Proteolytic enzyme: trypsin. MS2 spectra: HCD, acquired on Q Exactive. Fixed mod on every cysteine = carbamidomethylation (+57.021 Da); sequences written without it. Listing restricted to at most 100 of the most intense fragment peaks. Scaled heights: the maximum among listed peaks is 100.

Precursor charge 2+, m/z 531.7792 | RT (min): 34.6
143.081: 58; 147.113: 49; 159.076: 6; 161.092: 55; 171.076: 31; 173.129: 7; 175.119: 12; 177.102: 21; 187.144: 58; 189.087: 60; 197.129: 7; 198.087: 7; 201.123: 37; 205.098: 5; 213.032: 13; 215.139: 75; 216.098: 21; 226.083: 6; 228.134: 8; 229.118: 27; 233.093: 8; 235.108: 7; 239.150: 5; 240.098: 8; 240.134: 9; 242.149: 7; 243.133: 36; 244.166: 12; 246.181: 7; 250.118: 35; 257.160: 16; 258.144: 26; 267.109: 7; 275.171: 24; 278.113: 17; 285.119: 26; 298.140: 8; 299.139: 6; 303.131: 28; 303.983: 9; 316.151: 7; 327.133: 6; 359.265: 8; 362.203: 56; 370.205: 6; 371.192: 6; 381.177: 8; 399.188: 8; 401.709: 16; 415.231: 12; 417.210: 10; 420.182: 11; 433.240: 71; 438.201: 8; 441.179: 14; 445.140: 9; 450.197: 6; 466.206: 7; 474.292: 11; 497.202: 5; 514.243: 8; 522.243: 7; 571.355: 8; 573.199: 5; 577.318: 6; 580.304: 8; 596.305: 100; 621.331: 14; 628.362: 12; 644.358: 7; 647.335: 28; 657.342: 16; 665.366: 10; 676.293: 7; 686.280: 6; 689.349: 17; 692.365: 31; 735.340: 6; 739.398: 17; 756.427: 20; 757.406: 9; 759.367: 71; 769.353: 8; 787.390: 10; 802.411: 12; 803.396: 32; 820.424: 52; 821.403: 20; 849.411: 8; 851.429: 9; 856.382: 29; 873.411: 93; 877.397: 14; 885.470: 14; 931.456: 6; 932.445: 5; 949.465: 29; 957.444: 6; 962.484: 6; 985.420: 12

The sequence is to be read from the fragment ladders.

A neutral mass of 1061.544 Da follows from the precursor at m/z 531.7792 with charge 2+.

y series, read from the C-terminus, starting from water plus a proton (19.018):
y1 147.113: +128.095 = K
y2 246.181: +99.068 = V
y3 359.265: +113.084 = L/I
y4 474.292: +115.027 = D
y5 621.331: +147.039 = M(+15.99)
y6 692.365: +71.034 = A
y7 820.424: +128.059 = Q
y8 949.465: +129.041 = E
Last y -> MH+ (whole peptide): 113.09 = L/I

We read the b series from the N-terminus, starting from a proton (1.007):
b2 243.133: +242.126 = possibly E + L/I, or K + N (order not shown)
b3 371.192: +128.059 = Q

Match: IEQAM(+15.99)DLVK, calculated mass 1061.543 Da. Note that the steps do not separate L from I.

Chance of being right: 0.99
Peak identities:
147.11	y(1)
246.18	y(2)
359.27	y(3)
474.29	y(4)
621.33	y(5)
692.37	y(6)
820.42	y(7)
949.47	y(8)
243.13	b(2)
371.19	b(3)
628.36	y(6)-CH4SO
756.43	y(7)-CH4SO
802.41	y(7)-H2O
803.40	y(7)-NH3
401.71	y(7)-H2O^2
885.47	y(8)-CH4SO
931.46	y(8)-H2O
932.45	y(8)-NH3
686.28	b(6)-H2O
215.14	a(2)